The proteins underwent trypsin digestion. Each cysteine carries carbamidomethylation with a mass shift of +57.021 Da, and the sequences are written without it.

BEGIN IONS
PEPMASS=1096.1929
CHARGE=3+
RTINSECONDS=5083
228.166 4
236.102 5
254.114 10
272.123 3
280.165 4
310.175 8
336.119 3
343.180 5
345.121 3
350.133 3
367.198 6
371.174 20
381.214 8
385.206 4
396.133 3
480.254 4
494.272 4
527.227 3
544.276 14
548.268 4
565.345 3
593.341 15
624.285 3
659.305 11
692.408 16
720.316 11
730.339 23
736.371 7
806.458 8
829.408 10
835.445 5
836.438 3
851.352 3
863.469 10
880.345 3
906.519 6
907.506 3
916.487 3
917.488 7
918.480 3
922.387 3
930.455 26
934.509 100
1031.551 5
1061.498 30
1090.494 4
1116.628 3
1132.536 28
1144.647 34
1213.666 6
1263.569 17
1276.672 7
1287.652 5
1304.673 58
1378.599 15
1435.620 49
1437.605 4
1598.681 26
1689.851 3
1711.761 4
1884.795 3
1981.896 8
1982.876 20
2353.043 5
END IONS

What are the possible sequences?
1. VVSGHLVNGAPLCPSSLYGDMAMTVADYAYK (high, 99%)

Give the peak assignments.
int(PSS-H2O) 254.114
int(PSS) 272.123
y2 310.175
int(YGD) 336.119
int(CPS) 345.121
int(ADY) 350.133
int(PLC) 371.174
y3 381.214
int(PSSL) 385.206
b5 480.254
y4 544.276
int(PSSLY) 548.268
a6 565.345
b6 593.341
y5 659.305
b7 692.408
y6 730.339
b15-NH3++ 736.371
b8 806.458
y7 829.408
b17-NH3++ 836.438
b9 863.469
a10 906.519
b10-H2O 916.487
b10-NH3 917.488
y8 930.455
b10 934.509
b11 1031.551
y9 1061.498
y10 1132.536
b12 1144.647
y11 1263.569
b13-NH3 1287.652
b13 1304.673
y12 1378.599
y13 1435.620
y14 1598.681
y15 1711.761
y18 1982.876
y21 2353.043

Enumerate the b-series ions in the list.
b5, b6, b7, b8, b9, b10, b11, b12 and b13.